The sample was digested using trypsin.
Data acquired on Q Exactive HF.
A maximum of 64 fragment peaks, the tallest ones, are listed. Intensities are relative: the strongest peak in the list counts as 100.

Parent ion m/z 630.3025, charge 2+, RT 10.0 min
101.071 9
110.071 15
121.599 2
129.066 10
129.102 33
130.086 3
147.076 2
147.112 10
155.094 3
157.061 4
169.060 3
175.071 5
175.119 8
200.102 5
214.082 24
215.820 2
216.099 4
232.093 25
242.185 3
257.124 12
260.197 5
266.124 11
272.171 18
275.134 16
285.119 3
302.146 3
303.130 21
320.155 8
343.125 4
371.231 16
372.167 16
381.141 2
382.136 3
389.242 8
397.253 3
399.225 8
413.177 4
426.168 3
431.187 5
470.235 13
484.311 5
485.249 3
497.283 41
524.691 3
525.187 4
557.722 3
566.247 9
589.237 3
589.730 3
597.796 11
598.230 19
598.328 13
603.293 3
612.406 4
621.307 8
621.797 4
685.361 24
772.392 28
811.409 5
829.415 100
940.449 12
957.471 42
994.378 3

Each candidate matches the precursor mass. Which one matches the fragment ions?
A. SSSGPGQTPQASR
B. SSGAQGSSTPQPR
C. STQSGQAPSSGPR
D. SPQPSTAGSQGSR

The answer is B.

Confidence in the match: high, 99%
Peaks accounted for:
* 101.071 = immonium Q
* 129.066 = internal-GA
* 147.076 = a2
* 157.061 = b2-H2O
* 175.071 = b2
* 175.119 = y1
* 200.102 = internal-AQ
* 214.082 = b3-H2O
* 216.099 = internal-SGA
* 232.093 = b3
* 257.124 = internal-GAQ
* 272.171 = y2
* 275.134 = a4
* 285.119 = b4-H2O
* 303.130 = b4
* 413.177 = b5-H2O
* 431.187 = b5
* 470.235 = y9-H2O++
* 497.283 = y4
* 598.328 = y5
* 685.361 = y6
* 772.392 = y7
* 811.409 = y8-H2O
* 829.415 = y8
* 940.449 = y9-NH3
* 957.471 = y9